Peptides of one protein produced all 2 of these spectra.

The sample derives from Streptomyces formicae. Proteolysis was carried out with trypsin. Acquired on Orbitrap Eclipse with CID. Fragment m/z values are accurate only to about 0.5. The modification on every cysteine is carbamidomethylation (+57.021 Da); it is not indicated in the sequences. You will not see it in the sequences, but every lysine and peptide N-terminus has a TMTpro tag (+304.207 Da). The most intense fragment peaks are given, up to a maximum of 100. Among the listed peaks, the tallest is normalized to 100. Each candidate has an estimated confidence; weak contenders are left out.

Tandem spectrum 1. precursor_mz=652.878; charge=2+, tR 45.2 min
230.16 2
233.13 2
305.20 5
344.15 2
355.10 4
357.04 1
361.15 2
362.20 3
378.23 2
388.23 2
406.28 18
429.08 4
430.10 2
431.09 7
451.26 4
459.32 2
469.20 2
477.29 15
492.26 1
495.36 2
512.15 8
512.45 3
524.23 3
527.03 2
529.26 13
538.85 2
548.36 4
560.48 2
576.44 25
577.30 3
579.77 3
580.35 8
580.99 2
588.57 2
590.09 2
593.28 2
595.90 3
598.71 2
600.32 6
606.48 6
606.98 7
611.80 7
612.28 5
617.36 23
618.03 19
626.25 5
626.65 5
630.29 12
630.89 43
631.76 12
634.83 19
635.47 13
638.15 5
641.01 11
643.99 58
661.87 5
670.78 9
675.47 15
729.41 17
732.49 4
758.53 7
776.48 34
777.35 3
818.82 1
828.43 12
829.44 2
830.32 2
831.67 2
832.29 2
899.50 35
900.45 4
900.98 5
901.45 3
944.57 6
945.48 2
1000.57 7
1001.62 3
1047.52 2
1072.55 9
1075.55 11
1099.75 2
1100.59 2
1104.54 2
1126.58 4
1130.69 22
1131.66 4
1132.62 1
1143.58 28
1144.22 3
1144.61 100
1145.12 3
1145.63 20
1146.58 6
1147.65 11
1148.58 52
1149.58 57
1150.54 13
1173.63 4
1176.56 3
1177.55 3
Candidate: TAVVTPAGER
Estimated probability: 99%
Peak identities:
643.99,precursor-H2O²⁺
899.50,y9
776.48,b5
576.44,b3
1130.69,b9
406.28,b1
729.41,y7
675.47,b4
477.29,b2
529.26,y5
630.29,y6
828.43,y8
758.53,b5-H2O
944.57,b7
612.28,y6-H2O
900.45,y9 iso1
1131.66,b9 iso1
548.36,a3
1001.62,b8
777.35,b5 iso1
577.30,b3 iso1
829.44,y8 iso1
361.15,y3
945.48,b7 iso1

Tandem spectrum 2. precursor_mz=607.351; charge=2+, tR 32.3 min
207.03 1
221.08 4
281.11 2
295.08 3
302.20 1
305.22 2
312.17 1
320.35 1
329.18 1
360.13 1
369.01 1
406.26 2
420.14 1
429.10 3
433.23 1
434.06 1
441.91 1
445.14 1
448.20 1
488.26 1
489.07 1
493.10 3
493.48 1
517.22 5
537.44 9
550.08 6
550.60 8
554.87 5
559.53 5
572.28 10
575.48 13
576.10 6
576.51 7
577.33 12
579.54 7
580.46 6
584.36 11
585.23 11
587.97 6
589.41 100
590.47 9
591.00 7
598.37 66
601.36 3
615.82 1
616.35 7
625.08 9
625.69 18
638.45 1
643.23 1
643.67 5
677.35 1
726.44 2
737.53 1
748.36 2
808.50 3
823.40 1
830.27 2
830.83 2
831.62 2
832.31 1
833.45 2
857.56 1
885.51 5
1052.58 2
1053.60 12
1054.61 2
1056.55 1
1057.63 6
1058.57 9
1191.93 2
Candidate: TAVTAHPGR
Estimated probability: 98%
Peak identities:
598.37,precursor-H2O²⁺
537.44,y5
885.51,b6
808.50,y8
406.26,b1

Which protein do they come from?
Putative non-ribosomal peptide synthetase (KY5_0489c, A0A291Q1X0).

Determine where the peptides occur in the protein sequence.
TAVTAHPGR (39-47), TAVVTPAGER (48-57).

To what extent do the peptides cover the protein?
That is 19 of 613 residues, so 3%.